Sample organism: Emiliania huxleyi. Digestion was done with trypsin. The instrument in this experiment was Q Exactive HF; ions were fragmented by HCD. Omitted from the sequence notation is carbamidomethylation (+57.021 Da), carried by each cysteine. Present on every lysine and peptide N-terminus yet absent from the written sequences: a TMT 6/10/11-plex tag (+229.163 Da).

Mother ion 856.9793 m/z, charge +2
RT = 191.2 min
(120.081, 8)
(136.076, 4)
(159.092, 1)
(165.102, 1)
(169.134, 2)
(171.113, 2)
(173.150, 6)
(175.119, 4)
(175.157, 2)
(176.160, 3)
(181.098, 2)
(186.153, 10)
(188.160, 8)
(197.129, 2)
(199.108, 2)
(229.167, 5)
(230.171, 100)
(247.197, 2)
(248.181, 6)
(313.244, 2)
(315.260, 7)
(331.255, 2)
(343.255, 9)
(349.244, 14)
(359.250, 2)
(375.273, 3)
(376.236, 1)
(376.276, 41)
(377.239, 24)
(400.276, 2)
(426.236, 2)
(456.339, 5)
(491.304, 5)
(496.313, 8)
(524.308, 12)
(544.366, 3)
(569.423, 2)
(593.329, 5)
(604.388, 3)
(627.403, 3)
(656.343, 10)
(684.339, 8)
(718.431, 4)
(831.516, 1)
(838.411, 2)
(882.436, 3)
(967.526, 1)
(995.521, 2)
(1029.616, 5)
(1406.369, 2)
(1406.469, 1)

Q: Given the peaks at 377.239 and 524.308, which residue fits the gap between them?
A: The spacing of 147.069 matches phenylalanine (F), whose residue mass is 147.068.

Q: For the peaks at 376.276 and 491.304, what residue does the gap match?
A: Taking the difference yields 115.028, in agreement with aspartate (D), residue mass 115.027.

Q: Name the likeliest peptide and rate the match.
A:
1. FFCPTINLDK (99%)

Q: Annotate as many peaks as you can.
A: imm F (120.081), int(PT-CO) (171.113), int(PT-H2O) (181.098), int(PT) (199.108), tag ion (230.171), a1 (349.244), y1-NH3 (359.250), y1 (376.276), b1 (377.239), int(PTIN) (426.236), y2 (491.304), a2 (496.313), b2 (524.308), y3 (604.388), a3 (656.343), b3 (684.339), y4 (718.431), y5 (831.516), b5 (882.436), a6 (967.526), b6 (995.521), y7 (1029.616)